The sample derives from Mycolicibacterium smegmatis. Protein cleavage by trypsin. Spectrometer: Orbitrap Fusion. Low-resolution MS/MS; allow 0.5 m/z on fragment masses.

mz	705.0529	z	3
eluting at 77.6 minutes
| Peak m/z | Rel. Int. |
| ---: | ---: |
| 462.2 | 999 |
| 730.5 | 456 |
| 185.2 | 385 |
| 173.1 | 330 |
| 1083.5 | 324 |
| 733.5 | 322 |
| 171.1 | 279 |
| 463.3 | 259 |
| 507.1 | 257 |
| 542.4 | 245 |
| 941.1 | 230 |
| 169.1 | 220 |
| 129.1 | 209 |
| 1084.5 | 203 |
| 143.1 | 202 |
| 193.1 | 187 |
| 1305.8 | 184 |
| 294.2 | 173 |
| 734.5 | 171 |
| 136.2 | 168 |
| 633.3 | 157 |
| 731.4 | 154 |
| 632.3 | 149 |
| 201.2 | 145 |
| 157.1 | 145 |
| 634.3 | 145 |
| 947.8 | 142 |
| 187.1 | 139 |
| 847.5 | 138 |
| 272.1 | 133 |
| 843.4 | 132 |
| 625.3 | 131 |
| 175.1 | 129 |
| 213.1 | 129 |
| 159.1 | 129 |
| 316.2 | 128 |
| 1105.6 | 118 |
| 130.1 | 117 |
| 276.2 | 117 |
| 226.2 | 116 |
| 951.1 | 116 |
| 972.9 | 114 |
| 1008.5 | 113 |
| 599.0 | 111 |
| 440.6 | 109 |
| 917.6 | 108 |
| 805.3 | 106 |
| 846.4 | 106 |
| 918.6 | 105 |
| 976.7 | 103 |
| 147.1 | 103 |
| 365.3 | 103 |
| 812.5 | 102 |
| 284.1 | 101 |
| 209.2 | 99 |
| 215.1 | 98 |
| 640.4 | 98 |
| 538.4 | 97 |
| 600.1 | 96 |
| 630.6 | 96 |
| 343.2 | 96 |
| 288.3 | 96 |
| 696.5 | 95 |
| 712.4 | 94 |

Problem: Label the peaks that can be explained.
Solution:
147.1: y1 +K
294.2: y2 +F
365.3: y3 +A
462.2: y4 +P
288.3: y5++ +I
632.3: y6 +G
733.5: y7 +T
846.4: y8 +I
917.6: y9 +A
201.2: b2 +SI
272.1: b3 +A
730.5: b7
1083.5: b11
599.0: b12++ +L
129.1: y1-H2O
276.2: y2-H2O
712.4: b7-H2O
625.3: b13-H2O++
173.1: a2
507.1: b10++ or y10-H2O++
542.4: b11++ or y11-H2O++
136.2: immonium Y
463.3: y4 iso1
731.4: b7 iso1
734.5: y7 iso1
1084.5: b11 iso1

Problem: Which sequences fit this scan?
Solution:
* SIAYHGTPQGALAITGIPAFK [99%]

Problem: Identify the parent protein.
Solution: Aminotransferase class III (MSMEI_1623, I7F950), residues 155 to 175; number of other genes with the same peptide: 1.

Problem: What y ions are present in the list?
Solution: y1, y2, y3, y4, y5, y6, y7, y8 and y9.